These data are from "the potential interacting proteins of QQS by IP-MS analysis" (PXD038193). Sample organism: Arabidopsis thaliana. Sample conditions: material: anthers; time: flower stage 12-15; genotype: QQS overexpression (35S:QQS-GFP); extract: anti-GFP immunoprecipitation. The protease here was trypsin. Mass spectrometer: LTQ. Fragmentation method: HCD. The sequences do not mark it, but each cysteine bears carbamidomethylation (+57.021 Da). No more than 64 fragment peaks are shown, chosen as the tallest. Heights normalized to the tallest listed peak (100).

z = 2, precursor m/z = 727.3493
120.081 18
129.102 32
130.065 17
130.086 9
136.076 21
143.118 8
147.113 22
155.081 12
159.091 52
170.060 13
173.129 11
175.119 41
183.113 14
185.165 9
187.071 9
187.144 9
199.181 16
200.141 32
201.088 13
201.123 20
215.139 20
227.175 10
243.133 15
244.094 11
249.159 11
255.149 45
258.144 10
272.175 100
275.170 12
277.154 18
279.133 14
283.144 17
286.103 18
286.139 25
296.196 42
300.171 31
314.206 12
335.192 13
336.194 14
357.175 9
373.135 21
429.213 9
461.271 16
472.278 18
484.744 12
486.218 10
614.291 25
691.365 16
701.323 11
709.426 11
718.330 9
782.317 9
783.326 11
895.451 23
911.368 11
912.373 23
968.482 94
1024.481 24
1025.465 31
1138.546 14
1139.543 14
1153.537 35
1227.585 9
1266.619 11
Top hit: WLEEGFTESVQK with an M+1 precursor 0.90
Modified residues: none
Theoretical neutral mass: 1451.6933 Da
Order taken from the database: G5-F6, T7-E8, S9-V10
Fragment annotation: 147.113 -> y(1) | 275.170 -> y(2) | 461.271 -> y(4) | 691.365 -> y(6) | 895.451 -> y(8) | 1153.537 -> y(10) | 1266.619 -> y(11) | 300.171 -> b(2) | 429.213 -> b(3) | 129.102 -> y(1)-H2O | 130.086 -> y(1)-NH3 | 258.144 -> y(2)-NH3 | 272.175 -> a(2) | 120.081 -> immonium F | 159.091 -> immonium W